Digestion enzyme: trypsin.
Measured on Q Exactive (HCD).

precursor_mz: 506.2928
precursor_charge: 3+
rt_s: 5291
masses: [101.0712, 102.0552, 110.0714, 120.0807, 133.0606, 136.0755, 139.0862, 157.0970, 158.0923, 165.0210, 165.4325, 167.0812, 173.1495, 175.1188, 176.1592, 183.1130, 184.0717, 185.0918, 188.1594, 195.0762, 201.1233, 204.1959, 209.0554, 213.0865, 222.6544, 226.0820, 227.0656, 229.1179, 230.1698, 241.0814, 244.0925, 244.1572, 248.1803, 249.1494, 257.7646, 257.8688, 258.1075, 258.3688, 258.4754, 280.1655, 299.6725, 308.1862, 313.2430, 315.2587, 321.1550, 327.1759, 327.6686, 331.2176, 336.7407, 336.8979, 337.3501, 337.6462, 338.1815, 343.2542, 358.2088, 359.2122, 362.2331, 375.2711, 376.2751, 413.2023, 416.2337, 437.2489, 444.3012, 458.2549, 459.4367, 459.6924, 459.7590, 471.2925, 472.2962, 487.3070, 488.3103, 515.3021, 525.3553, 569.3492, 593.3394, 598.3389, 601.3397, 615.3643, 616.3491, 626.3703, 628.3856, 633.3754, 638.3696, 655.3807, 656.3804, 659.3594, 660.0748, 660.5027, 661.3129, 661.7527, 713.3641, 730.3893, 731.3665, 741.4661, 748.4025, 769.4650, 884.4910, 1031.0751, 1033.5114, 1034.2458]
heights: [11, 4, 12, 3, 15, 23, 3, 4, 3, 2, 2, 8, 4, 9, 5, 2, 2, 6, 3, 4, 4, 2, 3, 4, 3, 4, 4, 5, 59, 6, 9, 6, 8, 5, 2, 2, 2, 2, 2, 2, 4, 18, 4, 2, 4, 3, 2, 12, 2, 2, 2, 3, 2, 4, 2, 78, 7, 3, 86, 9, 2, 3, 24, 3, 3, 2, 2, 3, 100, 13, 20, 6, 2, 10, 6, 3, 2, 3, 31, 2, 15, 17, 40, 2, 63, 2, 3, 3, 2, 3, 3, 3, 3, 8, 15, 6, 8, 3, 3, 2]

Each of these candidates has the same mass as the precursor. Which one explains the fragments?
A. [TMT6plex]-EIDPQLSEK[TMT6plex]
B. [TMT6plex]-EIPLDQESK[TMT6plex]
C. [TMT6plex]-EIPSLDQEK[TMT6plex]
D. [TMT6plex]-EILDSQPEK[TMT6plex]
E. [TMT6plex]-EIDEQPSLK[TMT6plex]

Answer: C

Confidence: 99%
Labelled peaks: 376.2751 y1 | 633.3754 y3 | 748.4025 y4 | 359.2122 b1 | 472.2962 b2 | 569.3492 b3 | 656.3804 b4 | 769.4650 b5 | 884.4910 b6 | 487.3070 y2-H2O | 244.1572 y2-H2O^2 | 615.3643 y3-H2O | 616.3491 y3-NH3 | 308.1862 y3-H2O^2 | 730.3893 y4-H2O | 638.3696 b4-H2O | 331.2176 a1 | 444.3012 a2 | 628.3856 a4 | 741.4661 a5 | 157.0970 int. PS-CO | 167.0812 int. PS-H2O | 183.1130 int. SL-H2O | 185.0918 int. PS | 201.1233 int. SL | 229.1179 int. LD | 244.0925 int. DQ | 258.1075 int. QE | 413.2023 int. PSLD | 101.0712 imm(Q) | 102.0552 imm(E) | 230.1698 whole tag